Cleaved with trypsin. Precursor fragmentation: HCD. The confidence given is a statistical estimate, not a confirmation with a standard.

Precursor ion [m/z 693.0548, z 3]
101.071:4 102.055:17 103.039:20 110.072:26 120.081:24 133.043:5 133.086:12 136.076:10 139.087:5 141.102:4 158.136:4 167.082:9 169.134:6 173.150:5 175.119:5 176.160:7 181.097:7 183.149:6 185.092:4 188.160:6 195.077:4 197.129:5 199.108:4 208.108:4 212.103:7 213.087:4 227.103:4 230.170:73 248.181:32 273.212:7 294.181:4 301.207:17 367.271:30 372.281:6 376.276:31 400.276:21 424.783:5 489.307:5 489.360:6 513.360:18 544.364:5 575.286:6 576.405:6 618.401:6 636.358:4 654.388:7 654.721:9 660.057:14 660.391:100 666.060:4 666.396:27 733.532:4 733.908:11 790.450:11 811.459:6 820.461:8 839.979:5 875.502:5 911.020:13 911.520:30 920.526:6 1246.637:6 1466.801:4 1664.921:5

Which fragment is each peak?
ion	m/z
imm(E)	102.055
imm(F)	120.081
imm(C(cam))	133.043
intact tag	230.170
a1+	273.212
b1+	301.207
y2++	367.271
a2+	372.281
y1+	376.276
b2+	400.276
y3++	424.783
y4++	489.307
b3+	513.360
prec-H3PO4+++	660.391
y2+	733.532
y8-H3PO4++	733.908
y9-H3PO4++	790.450
b5+	820.461
y10-H3PO4++	839.979
b9-H3PO4+	1246.637
y8-H3PO4+	1466.801

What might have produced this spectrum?
(+229.16)-AVLFC(+57.02)LS(+79.97)EDK(+229.16)K(+229.16) (99%)

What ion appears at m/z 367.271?
The peak at m/z 367.271 comes from y2++, that is, the last 2 residues (KK), charge 2+.

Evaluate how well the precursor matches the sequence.
Theoretical m/z 693.0506; mass error +6.1 ppm.

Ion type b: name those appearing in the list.
b1, b2, b3 and b5.

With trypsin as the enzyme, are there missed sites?
Yes, 1: after K10.